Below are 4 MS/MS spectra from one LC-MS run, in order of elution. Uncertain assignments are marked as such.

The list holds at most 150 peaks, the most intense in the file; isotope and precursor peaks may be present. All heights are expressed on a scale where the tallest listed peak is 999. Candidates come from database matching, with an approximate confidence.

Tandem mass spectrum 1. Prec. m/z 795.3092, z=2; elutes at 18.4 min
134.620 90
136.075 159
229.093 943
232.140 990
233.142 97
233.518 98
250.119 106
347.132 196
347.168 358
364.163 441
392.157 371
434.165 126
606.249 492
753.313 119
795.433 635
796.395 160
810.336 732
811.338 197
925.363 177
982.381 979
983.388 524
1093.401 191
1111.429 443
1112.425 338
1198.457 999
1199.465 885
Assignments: 232.140 y2 +GR, 347.168 y3 +N(+0.98), 606.249 y6 +GSD, 753.313 y7 +F, 810.336 y8 +G, 925.363 y9 +D, 982.381 y10 +G, 1111.429 y11 +E, 1198.457 y12 +S, 229.093 b3 +GGN, 392.157 b4 +Y, 364.163 a4, 136.075 Y immonium, 233.142 y2 iso1, 811.338 y8 iso1, 983.388 y10 iso1, 1112.425 y11 iso1, 1199.465 y12 iso1
ID: GGNYSEGDGFGSDN(+0.98)GR, firm
Modifications: deamidation on N14; Chemical formula: C63H88N20O29; Calculated mass: 1588.6026 Da; Error: +0.8 ppm; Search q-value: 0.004; Protein's organism: Nezara viridula; Stretches of unproven order: G1-N3, G11-D13, G15-R16

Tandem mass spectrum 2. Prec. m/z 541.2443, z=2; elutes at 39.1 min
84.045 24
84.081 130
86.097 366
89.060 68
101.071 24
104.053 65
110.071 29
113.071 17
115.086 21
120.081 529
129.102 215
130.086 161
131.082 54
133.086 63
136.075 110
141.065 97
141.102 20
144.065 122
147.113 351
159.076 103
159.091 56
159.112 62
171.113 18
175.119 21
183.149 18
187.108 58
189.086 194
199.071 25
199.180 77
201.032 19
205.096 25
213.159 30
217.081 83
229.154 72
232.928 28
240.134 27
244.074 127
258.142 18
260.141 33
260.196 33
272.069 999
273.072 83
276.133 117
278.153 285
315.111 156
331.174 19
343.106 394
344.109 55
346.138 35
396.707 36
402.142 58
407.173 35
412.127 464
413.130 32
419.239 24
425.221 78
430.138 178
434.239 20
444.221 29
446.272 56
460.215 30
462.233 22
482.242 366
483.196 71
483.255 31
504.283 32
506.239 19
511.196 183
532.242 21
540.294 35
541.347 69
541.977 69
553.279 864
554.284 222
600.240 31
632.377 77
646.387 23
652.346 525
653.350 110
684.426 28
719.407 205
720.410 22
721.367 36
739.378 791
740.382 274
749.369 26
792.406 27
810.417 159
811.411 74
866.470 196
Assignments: 147.113 y1 +K, 278.153 y2 +M, 425.221 y3 +F, 482.242 y4 +G, 553.279 y5 +A, 652.346 y6 +V, 739.378 y7 +S, 810.417 y8 +A, 201.032 b2 +C(+39.99)G, 272.069 b3 +A, 343.106 b4 +A, 430.138 b5 +S, 600.240 b7 +VA, 129.102 y1-H2O, 130.086 y1-NH3, 260.141 y2-H2O, 721.367 y7-H2O, 792.406 y8-H2O, 396.707 y8-H2O++, 412.127 b5-H2O, 511.196 b6-H2O, 244.074 a3, 315.111 a4, 402.142 a5, 532.242 prec-H2O++, 131.082 int(AS-CO), 141.065 int(AS-H2O), 159.076 int(AS), 159.112 int(SV-CO), 171.113 int(VA), 187.108 int(SV), 205.096 int(GF), 240.134 int(ASV-H2O), 258.142 int(ASV), 276.133 int(AGF), 407.173 int(AGFM), 84.081 K-NH3 immonium, 104.053 M immonium, 120.081 F immonium, 273.072 b3 iso1, 344.109 b4 iso1, 413.130 b5-H2O iso1, 554.284 y5 iso1, 653.350 y6 iso1, 740.382 y7 iso1
ID: C(+39.99)GAASVAGFMK, fair

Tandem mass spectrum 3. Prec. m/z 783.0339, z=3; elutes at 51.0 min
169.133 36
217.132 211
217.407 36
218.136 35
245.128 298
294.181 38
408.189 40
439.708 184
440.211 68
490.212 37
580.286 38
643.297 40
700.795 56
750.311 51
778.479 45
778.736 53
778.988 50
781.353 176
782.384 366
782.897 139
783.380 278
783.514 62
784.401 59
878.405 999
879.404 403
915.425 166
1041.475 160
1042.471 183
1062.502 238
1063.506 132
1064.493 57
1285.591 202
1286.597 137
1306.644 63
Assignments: 781.353 y6, 878.405 y7 +P, 439.708 y7++, 1041.475 y8 +Y, 1285.591 y10 +PF, 643.297 y10++, 915.425 b9, 1062.502 b10 +F, 580.286 b11++ +P, 1306.644 b12 +F, 217.132 int(FP-CO), 245.128 int(FP), 408.189 int(PFY), 218.136 int(FP-CO) iso1, 440.211 y7++ iso1, 879.404 y7 iso1, 1042.471 y8 iso1, 1063.506 b10 iso1, 1286.597 y10 iso1
ID: KNAGVSN(+0.98)GWFPFYPPC(+57.02)TFEK, fair; else KN(+0.98)AGVSNGWFPFYPPC(+57.02)TFEK, speculative
Protein's organism: Nezara viridula

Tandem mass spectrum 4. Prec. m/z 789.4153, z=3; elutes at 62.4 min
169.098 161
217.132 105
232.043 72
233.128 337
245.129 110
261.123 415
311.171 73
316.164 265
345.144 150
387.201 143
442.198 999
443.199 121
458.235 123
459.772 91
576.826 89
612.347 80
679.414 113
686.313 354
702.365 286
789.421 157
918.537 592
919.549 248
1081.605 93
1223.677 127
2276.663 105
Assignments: 345.144 y2 +YY, 442.198 y3 +P, 686.313 y5 +PF, 679.414 b8, 918.537 b11 +PAA, 1081.605 b12 +Y, 1223.677 b14 +AA, 169.098 int(PA), 217.132 int(PF-CO), 233.128 int(PY-CO), 245.129 int(PF), 261.123 int(PY), 311.171 int(AAPA), 316.164 int(PAF), 387.201 int(APAF), 443.199 y3 iso1
ID: LVGPAVAAPAAYAAPAFAAPFPYY, good
Modifications: none; Chemical formula: C118H164N24O28; Calculated mass: 2365.2147 Da; Error: +4.0 ppm; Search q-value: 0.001; Protein's organism: Nezara viridula; Stretches of unproven order: L1-A8, P9-A11, P15-A19, P20-F21

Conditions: Sampled organism(s): Nezara viridula. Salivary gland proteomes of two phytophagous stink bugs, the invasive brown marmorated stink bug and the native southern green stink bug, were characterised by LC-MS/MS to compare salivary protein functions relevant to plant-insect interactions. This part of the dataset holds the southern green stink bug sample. Recorded for this sample: material: salivary glands; sex and stage: mature female; extract: soluble protein extract, trypsin digest. Cleaved with trypsin. Instrument of acquisition: Q Exactive Plus.